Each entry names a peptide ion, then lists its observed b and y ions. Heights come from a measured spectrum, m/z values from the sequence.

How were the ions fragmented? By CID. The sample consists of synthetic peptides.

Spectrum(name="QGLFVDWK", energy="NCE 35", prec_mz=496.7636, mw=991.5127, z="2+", Mz=[299.171, 333.192, 448.219, 547.287, 660.335, 694.356], rel=[12, 88, 100, 65, 35, 35], ann=["b3", "y2", "y3", "y4", "b6", "y5"])

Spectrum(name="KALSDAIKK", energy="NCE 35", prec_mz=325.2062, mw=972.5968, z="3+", Mz=[157.115, 230.168, 275.208, 313.223, 388.292, 414.253, 423.258, 515.282], rel=[6, 100, 11, 28, 39, 6, 67, 22], ann=["b3 2+", "y4 2+", "y2", "b3", "y3", "b8 2+", "y8 2+", "b5"])

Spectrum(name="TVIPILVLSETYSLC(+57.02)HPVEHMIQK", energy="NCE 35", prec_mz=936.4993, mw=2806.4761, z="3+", Mz=[314.207, 637.428, 736.497, 739.866, 821.397, 849.581, 871.921, 979.959, 981.519, 1036.501, 1086.035, 1142.577, 1199.119, 1247.645, 1304.187], rel=[2, 2, 2, 3, 4, 2, 4, 17, 2, 15, 13, 9, 3, 100, 14], ann=["b3", "b6", "b7", "y12 2+", "y13 2+", "b8", "y14 2+", "y16 2+", "y8", "y17 2+", "y18 2+", "y19 2+", "y20 2+", "y21 2+", "y22 2+"])

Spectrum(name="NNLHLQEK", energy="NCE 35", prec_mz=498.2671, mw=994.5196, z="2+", Mz=[147.113, 229.093, 240.122, 276.155, 327.682, 342.177, 360.693, 384.224, 404.214, 425.214, 441.246, 479.236, 517.298, 592.320, 654.357, 720.379, 767.441, 849.421, 881.484], rel=[5, 38, 4, 10, 4, 30, 2, 8, 16, 3, 45, 24, 36, 17, 100, 18, 53, 31, 3], ann=["y1", "b2", "b4 2+", "y2", "y5 2+", "b3", "b6 2+", "y6 2+", "y3", "b7 2+", "y7 2+", "b4", "y4", "b5", "y5", "b6", "y6", "b7", "y7"])

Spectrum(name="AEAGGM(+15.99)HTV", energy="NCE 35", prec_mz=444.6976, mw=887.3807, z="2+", Mz=[201.087, 219.134, 272.124, 329.146, 335.634, 344.658, 356.193, 386.167, 409.179, 503.228, 533.202, 560.250, 617.271, 670.261, 688.308, 771.309], rel=[56, 2, 14, 12, 4, 38, 3, 10, 6, 2, 1, 8, 34, 6, 100, 3], ann=["b2", "y2", "b3", "b4", "b7 2+", "y7 2+", "y3", "b5", "y8 2+", "y4", "b6", "y5", "y6", "b7", "y7", "b8"])

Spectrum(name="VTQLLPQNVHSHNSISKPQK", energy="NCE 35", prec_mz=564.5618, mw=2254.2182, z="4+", Mz=[201.123, 329.182, 372.224, 421.558, 442.266, 451.259, 452.246, 454.581, 490.260, 492.595, 519.788, 555.350, 556.965, 567.632, 587.351, 605.327, 631.834, 643.022, 681.368, 685.708, 700.435, 703.711, 719.391, 738.389, 778.402, 787.467, 802.419, 850.945, 901.510, 907.487], rel=[9, 5, 3, 1, 11, 3, 1, 2, 2, 3, 4, 51, 4, 6, 6, 60, 7, 100, 28, 75, 3, 1, 18, 6, 2, 5, 2, 22, 1, 2], ann=["b2", "b3", "y3", "y11 3+", "b4", "y8 2+", "b12 3+", "y12 3+", "b13 3+", "y13 3+", "y9 2+", "b5", "b15 3+", "y15 3+", "y5", "y16 3+", "y11 2+", "y17 3+", "y12 2+", "y18 3+", "y6", "b19 3+", "y19 3+", "y13 2+", "b14 2+", "y7", "y14 2+", "y15 2+", "y8", "y16 2+"])

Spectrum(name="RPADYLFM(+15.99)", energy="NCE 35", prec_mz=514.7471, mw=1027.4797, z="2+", Mz=[166.053, 254.161, 313.122, 325.198, 426.206, 432.224, 440.225, 589.269, 603.289, 716.373, 775.333, 863.441], rel=[30, 3, 69, 2, 9, 10, 11, 6, 12, 88, 1, 100], ann=["y1", "b2", "y2", "b3", "y3", "b7 2+", "b4", "y4", "b5", "b6", "y6", "b7"])

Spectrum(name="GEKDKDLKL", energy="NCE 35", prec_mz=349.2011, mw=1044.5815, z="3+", Mz=[132.102, 260.197, 308.705, 337.161, 373.281, 393.703, 430.193, 457.751, 488.308], rel=[4, 9, 9, 17, 9, 100, 26, 30, 4], ann=["y1", "y2", "y5 2+", "b6 2+", "y3", "b7 2+", "b4", "b8 2+", "y4"])

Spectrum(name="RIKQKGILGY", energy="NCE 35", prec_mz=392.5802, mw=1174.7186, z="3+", Mz=[135.600, 182.081, 239.103, 327.724, 352.187, 398.287, 412.777, 469.319, 497.830, 522.292], rel=[7, 19, 18, 3, 2, 3, 11, 54, 100, 2], ann=["b2 2+", "y1", "y2", "b5 2+", "y3", "b3", "b7 2+", "b8 2+", "b9 2+", "y5"])